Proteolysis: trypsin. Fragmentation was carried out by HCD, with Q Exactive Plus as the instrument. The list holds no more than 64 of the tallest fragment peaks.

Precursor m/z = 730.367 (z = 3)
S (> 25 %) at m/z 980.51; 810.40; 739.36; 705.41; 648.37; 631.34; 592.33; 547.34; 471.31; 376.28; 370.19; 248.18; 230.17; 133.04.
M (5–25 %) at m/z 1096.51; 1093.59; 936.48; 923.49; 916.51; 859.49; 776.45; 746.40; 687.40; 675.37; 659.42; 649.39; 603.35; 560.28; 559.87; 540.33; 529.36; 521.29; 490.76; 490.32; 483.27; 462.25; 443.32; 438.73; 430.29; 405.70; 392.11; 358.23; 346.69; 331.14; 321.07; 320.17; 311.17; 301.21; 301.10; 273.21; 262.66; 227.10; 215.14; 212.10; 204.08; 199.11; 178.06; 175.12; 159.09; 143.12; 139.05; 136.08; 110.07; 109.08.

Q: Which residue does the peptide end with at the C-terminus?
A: That is lysine (K).

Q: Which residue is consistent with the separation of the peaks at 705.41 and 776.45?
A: A gap of 71.04 fits alanine (A), residue mass 71.04.

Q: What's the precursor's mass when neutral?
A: 2188.079 Da, calculated as (m/z − 1.00728) × 3.

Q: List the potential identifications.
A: [TMT6plex]-YGAAM[Oxidation]ALGIC[Carbamidomethyl]C[Carbamidomethyl]AGTGNK[TMT6plex]
Estimated confidence: high
Other contenders: -

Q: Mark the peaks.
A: 230.17 intact tag; 592.33 b4; 705.41 y5; 547.34 y3; 810.40 b6; 980.51 b8; 376.28 y1; 133.04 imm C(cam); 739.36 b5; 776.45 y6; 916.51 b8-64; 746.40 b6-64; 490.32 y2; 521.29 b3; 675.37 b5-64; 923.49 b7; 1096.51 y8; 936.48 y7; 859.49 b7-64; 392.11 internal C[Carbamidomethyl]C[Carbamidomethyl]A; 1093.59 b9; 687.40 y5-18; 136.08 imm Y; 331.14 internal GIC[Carbamidomethyl]

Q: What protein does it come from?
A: 26S proteasome non-ATPase regulatory subunit 1 (Psmd1, Q3TXS7), residues 650 to 666.

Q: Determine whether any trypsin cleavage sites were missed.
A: It has none.

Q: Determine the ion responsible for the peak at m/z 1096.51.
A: m/z 1096.51: y8, the last 8 residues (CCAGTGNK), charge 1+.